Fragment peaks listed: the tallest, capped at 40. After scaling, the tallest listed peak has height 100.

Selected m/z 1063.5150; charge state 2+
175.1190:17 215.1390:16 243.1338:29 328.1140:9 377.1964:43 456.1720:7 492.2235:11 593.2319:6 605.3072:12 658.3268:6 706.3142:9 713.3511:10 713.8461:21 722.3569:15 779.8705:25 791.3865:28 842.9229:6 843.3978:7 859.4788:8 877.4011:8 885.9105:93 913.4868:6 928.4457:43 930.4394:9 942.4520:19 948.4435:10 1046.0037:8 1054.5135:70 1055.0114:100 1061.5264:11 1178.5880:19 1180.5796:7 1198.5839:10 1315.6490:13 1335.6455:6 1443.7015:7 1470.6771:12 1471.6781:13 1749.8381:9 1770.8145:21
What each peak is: 175.1190 y1, 377.1964 y3, 492.2235 y4, 605.3072 y5, 791.3865 y6, 928.4457 y7, 1178.5880 y9, 1315.6490 y10, 658.3268 y10++, 1443.7015 y11, 722.3569 y11++, 779.8705 y12++, 1770.8145 y14, 885.9105 y14++, 942.4520 y15++, 243.1338 b2, 948.4435 b8, 1061.5264 b9, 1198.5839 b10, 1335.6455 b11, 1749.8381 b14, 713.3511 y11-H2O++, 713.8461 y11-NH3++, 877.4011 y14-NH3++, 930.4394 b8-H2O, 1180.5796 b10-H2O, 215.1390 a2, 1054.5135 p-H2O++, 1055.0114 p-NH3++, 328.1140 int PDD, 456.1720 int PDDQ, 593.2319 int PDDQH, 706.3142 int PDDQHL
Possible peptides:
1) ELLPDDQHLHHWLDMAR (secure, 99%)
Mods: none
Chemical formula: C94H140N28O27S
Theoretical neutral mass: 2125.0163 Da
Precursor error: -0.4 ppm
Matched intensity: 92%
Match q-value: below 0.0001
Protein match: Urocanate hydratase (hutU, Q7N295)
Location: 383-399
Precursor neutral mass: 2125.015 Da
Order taken from the database: E1-L2, P4-D5, M15-A16

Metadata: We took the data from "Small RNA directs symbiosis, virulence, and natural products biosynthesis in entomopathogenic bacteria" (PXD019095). Biological source: Photorhabdus laumondii. Protease used: trypsin. For these measurements the instrument was Q Exactive.